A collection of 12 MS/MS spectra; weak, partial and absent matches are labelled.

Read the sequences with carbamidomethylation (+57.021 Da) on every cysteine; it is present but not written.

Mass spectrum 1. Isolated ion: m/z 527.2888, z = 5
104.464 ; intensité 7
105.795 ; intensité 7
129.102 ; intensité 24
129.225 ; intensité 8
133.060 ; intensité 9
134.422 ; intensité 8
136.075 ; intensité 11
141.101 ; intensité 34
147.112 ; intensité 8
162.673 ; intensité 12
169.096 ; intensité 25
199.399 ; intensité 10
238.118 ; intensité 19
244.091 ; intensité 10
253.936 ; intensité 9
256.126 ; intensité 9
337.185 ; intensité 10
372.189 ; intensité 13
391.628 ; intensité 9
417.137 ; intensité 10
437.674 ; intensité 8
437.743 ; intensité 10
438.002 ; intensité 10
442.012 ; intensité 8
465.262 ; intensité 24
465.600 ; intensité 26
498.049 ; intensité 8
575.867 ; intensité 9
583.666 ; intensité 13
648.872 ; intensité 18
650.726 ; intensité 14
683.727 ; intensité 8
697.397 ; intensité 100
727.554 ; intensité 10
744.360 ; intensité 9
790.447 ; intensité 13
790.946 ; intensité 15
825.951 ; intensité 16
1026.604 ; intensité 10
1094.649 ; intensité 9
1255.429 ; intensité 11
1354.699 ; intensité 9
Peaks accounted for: {"y1": 147.11, "y9": 1026.60, "y12++": 648.87, "y13++": 697.40, "y13+++": 465.26, "y15++": 790.45, "b2": 244.09, "b7++": 372.19, "y1-H2O": 129.10, "int(PAS-H2O)": 238.12, "int(PAS)": 256.13, "y13+++ isotope": 465.60, "y15++ isotope": 790.95}
Proposed peptides: {"DQTKAQAAAPASVPAQAPKRTQAPTK": "90%"}
Mods: none | Precursor mass error: -0.6 ppm | Protein: Large ribosomal subunit protein eL29 (RPL29, P47914) | Position in protein: 131-156 | Observed mass: 2631.408 Da

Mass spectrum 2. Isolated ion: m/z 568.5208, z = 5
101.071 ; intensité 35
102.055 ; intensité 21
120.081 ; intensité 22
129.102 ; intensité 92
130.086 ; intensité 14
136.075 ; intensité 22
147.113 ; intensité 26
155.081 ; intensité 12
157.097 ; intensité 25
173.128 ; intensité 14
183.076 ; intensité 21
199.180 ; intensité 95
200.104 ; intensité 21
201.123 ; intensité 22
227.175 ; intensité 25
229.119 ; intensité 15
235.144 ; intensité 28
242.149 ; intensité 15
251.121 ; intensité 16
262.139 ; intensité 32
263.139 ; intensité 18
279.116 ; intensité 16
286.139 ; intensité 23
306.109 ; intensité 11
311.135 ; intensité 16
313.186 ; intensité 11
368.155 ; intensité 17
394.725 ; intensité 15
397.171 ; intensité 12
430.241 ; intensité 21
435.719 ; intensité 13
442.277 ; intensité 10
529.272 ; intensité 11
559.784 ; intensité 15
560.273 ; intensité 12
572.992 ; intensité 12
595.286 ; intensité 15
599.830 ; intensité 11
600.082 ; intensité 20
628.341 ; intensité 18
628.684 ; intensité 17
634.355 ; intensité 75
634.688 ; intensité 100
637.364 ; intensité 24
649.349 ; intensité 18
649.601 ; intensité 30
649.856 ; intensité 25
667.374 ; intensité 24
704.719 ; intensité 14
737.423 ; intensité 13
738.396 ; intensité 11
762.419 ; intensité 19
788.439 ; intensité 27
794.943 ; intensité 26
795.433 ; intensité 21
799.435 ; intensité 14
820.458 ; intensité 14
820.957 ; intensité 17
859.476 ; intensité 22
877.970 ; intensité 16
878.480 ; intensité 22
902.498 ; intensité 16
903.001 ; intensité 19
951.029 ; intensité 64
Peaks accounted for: {"y1": 147.11, "y2": 262.14, "y10++": 637.36, "y12++": 737.42, "y13++": 794.94, "y14+++": 572.99, "y15++": 902.50, "y16++": 951.03, "y16+++": 634.36, "y17+++": 667.37, "y20+++": 762.42, "b2": 227.18, "y1-H2O": 129.10, "y1-NH3": 130.09, "a2": 199.18, "int(GVE)": 286.14, "int(LQA)": 313.19, "imm Q": 101.07, "imm E": 102.06, "imm Y": 136.08, "y16+++ isotope": 634.69, "y15++ isotope": 903.00}
Proposed peptides: {"LLQAQGVEVPSKDSLPKKRPIYEDK": "90%"}
Mods: none | Precursor mass error: +0.9 ppm | Protein: Eukaryotic translation initiation factor 5B (EIF5B, O60841) | Position in protein: 425-449 | Observed mass: 2837.568 Da

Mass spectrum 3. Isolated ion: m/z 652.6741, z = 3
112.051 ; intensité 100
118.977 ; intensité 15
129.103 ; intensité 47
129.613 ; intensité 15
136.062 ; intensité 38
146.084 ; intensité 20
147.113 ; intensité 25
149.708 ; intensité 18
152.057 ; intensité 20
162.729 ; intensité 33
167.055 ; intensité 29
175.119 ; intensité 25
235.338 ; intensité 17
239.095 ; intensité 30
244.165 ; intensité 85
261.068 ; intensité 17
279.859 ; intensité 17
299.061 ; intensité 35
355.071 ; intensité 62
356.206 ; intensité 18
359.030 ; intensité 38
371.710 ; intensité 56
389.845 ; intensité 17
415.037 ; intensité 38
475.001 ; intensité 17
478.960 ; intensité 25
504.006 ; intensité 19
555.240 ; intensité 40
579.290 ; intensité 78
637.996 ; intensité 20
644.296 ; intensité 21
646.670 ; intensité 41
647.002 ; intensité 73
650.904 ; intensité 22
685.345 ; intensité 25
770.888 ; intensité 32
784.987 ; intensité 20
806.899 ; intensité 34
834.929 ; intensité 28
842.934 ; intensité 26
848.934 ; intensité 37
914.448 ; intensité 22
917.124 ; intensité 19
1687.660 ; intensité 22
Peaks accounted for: {"y1": 147.11, "y2": 244.17, "y9": 914.45, "b5++": 371.71, "b9++": 579.29, "b13++": 770.89, "y1-H2O": 129.10, "b11-NH3++": 685.35, "precursor-H2O+++": 646.67, "precursor-NH3+++": 647.00}
Proposed peptides: {"KRRWDQTADQTPGATPK": "90%"}
Mods: none | Precursor mass error: +1.6 ppm | Protein: Splicing factor 3B subunit 1 (SF3B1, O75533) | Position in protein: 197-213 | Observed mass: 1955.000 Da

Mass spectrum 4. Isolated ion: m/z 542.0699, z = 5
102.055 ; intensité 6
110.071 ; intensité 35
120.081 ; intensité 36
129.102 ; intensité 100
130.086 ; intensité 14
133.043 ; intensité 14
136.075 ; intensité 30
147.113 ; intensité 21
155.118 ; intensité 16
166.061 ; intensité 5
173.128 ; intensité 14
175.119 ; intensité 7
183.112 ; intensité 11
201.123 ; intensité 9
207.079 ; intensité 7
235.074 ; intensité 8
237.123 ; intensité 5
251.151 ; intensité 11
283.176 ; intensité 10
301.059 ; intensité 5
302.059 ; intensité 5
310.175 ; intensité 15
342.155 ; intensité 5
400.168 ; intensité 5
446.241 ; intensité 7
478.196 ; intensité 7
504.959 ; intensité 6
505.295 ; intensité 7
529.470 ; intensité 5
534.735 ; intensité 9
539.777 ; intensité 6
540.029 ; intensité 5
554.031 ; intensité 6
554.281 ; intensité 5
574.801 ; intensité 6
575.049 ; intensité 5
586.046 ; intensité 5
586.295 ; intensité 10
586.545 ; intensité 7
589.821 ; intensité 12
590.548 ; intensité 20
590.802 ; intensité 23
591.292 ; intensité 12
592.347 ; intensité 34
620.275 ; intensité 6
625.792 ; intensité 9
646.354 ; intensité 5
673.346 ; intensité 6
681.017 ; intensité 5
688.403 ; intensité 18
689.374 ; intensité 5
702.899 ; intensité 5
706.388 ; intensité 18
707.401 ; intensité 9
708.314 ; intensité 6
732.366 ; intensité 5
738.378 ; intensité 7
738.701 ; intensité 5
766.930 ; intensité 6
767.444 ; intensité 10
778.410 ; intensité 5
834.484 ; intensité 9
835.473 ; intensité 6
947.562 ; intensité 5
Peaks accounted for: {"y1": 147.11, "y2": 310.18, "y5": 592.35, "y6": 706.39, "y7": 834.48, "y8": 947.56, "y10++": 589.82, "y11++": 646.35, "y12++": 702.90, "y14++": 766.93, "y15++": 835.47, "y19+++": 673.35, "b2": 235.07, "b14++": 708.31, "y1-H2O": 129.10, "y1-NH3": 130.09, "y6-NH3": 689.37, "a2": 207.08, "int(PGK)": 283.18, "int(FGH)": 342.16, "int(PGKY)": 446.24, "imm H": 110.07, "imm F": 120.08, "imm C(cam)": 133.04, "imm Y": 136.08}
Proposed peptides: {"M(ox)SIFGHSM(ox)GGHGALICALKNPGKYK": "99%"}
Mods: oxidation on M1 and oxidation on M8 | Precursor mass error: -4.0 ppm | Protein: S-formylglutathione hydrolase (ESD, P10768) | Position in protein: 143-167 | Observed mass: 2705.313 Da

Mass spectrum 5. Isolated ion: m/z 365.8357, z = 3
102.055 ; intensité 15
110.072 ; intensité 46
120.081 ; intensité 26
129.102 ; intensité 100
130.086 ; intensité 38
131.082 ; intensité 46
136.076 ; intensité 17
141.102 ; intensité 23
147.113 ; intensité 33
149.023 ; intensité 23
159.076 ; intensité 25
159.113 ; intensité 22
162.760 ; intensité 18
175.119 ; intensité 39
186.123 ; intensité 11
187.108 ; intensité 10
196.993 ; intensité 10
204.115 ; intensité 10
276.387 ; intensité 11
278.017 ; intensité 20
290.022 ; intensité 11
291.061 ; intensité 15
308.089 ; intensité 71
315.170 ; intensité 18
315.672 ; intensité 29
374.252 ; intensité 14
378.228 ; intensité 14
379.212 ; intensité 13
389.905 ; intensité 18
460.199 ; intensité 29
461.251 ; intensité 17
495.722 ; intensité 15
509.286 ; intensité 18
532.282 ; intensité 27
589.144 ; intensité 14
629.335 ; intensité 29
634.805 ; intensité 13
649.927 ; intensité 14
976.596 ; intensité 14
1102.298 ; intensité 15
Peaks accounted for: -
Proposed peptides: not identified
Observed mass: 1094.485 Da

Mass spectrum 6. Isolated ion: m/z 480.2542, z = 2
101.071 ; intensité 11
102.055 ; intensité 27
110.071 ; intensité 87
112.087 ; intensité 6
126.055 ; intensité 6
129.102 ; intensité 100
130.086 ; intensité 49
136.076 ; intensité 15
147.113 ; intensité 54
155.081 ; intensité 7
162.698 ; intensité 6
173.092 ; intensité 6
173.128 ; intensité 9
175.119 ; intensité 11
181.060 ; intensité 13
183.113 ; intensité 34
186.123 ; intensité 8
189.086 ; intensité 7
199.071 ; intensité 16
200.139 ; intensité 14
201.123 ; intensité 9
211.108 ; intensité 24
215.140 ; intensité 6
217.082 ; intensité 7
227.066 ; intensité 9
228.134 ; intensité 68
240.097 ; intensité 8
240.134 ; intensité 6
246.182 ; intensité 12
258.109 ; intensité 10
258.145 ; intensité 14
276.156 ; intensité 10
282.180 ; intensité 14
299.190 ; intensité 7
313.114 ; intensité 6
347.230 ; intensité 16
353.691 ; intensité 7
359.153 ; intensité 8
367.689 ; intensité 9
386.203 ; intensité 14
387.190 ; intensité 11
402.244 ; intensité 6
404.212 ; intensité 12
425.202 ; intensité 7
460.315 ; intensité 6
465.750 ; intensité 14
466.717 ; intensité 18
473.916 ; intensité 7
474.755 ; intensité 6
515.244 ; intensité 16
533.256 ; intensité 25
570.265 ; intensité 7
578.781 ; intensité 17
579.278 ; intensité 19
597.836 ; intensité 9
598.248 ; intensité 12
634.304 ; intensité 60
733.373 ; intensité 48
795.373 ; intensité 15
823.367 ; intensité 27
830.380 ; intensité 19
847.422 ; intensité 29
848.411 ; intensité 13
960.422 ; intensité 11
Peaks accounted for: -
Proposed peptides: no reliable match
Observed mass: 958.494 Da

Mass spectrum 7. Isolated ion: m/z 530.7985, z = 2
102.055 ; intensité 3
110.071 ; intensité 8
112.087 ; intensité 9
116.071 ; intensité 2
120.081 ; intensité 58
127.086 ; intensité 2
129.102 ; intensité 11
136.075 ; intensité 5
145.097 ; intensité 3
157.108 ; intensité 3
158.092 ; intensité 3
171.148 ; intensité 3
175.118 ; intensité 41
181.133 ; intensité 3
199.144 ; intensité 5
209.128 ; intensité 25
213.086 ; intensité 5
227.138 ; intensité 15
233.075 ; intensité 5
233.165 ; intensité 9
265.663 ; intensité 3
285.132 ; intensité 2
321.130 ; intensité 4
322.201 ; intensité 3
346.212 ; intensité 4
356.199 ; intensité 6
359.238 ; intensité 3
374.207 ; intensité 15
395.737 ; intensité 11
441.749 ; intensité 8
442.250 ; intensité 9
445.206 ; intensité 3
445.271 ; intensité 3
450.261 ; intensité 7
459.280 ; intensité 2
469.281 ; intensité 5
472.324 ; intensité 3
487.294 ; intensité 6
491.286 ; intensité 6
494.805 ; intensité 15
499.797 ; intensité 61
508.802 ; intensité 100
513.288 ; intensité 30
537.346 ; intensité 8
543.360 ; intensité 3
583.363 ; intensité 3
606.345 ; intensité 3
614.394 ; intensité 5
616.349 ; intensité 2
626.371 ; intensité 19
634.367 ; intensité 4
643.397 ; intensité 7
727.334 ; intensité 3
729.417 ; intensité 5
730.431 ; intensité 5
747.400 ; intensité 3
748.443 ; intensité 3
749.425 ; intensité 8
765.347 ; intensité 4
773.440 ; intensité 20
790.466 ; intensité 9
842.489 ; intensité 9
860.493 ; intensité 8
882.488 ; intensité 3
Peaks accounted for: -
Proposed peptides: none found
Observed mass: 1059.582 Da

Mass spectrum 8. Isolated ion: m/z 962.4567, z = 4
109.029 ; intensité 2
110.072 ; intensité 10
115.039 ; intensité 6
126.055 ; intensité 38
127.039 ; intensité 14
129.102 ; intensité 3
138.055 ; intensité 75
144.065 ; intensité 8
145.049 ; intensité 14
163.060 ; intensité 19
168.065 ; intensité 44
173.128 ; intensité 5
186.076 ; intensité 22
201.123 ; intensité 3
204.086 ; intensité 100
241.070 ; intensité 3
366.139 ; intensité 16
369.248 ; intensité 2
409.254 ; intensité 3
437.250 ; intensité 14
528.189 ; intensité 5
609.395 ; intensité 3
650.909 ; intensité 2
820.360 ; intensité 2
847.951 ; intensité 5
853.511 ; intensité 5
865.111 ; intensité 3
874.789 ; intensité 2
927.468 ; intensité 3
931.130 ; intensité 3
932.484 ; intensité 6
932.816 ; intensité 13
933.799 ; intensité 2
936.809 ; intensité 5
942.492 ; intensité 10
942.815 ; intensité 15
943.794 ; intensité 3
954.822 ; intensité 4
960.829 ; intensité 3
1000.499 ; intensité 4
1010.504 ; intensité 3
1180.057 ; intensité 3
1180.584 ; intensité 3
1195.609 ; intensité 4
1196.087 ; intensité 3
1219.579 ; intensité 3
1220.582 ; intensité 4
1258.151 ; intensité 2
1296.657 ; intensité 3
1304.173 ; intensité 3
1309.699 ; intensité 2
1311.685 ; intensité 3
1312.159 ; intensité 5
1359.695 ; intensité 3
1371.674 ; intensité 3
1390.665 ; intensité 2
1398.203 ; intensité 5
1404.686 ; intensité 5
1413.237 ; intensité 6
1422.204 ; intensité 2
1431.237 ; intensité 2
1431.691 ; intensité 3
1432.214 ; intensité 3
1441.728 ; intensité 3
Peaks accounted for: -
Proposed peptides: no reliable match
Observed mass: 3845.798 Da

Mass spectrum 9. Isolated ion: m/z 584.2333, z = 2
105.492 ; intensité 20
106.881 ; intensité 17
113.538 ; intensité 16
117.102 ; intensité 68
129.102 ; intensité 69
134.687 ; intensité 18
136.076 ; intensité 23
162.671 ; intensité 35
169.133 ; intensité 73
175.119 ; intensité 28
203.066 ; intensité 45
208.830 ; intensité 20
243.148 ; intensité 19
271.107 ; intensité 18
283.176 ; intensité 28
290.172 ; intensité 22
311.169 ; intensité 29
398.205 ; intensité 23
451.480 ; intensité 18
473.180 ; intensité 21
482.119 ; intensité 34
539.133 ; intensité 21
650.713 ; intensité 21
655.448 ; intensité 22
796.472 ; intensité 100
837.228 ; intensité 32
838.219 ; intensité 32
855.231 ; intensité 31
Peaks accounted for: -
Proposed peptides: no confident match
Observed mass: 1166.452 Da

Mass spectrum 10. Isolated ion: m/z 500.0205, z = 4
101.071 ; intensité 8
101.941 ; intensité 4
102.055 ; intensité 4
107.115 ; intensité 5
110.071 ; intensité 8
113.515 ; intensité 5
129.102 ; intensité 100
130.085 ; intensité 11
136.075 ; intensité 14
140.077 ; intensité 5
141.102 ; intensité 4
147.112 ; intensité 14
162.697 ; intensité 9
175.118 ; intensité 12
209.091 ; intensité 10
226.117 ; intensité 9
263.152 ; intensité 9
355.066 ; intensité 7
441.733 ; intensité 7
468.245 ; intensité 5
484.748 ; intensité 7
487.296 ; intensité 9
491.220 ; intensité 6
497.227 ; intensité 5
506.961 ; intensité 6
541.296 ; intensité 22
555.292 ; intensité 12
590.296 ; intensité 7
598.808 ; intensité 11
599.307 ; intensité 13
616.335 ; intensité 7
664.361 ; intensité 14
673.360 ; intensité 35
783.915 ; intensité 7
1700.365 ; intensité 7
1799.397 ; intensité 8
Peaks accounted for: {"y1": 147.11, "y4": 487.30, "y5": 616.34, "y6": 673.36, "b8++": 441.73, "b10++": 555.29, "b11++": 598.81, "y1-H2O": 129.10, "y1-NH3": 130.09, "y5-NH3": 599.31, "b11-NH3++": 590.30, "imm E": 102.06}
Proposed peptides: {"RPSRPSNSNISKGESRPK": "90%"}
Mods: none | Precursor mass error: -1.7 ppm | Protein: Putative ATP-dependent RNA helicase DHX57 (DHX57, Q6P158) | Position in protein: 72-89 | Observed mass: 1996.053 Da

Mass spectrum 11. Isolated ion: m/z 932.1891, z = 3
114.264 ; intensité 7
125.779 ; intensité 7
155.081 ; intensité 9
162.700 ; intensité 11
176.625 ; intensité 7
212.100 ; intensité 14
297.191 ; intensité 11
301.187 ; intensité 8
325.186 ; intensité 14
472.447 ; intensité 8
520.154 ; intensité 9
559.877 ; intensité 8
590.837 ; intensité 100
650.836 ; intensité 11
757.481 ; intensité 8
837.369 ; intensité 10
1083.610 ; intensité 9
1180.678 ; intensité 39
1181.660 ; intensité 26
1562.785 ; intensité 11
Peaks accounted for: -
Proposed peptides: unidentified
Observed mass: 2793.545 Da

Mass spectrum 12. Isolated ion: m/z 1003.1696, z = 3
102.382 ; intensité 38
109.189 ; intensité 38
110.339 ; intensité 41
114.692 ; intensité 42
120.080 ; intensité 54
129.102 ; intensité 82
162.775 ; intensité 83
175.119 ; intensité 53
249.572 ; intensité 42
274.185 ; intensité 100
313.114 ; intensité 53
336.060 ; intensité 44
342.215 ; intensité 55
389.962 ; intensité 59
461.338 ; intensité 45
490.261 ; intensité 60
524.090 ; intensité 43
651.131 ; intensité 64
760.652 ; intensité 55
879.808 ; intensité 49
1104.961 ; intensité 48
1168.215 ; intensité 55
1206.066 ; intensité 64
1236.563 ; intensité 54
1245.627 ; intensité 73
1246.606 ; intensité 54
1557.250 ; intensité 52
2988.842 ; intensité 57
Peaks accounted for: -
Proposed peptides: no confident match
Observed mass: 3006.487 Da

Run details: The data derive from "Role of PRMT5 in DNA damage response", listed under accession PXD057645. Source organism: Homo sapiens. Peptides were generated by digestion with trypsin. MS2 spectra: HCD, acquired on Orbitrap Exploris 240.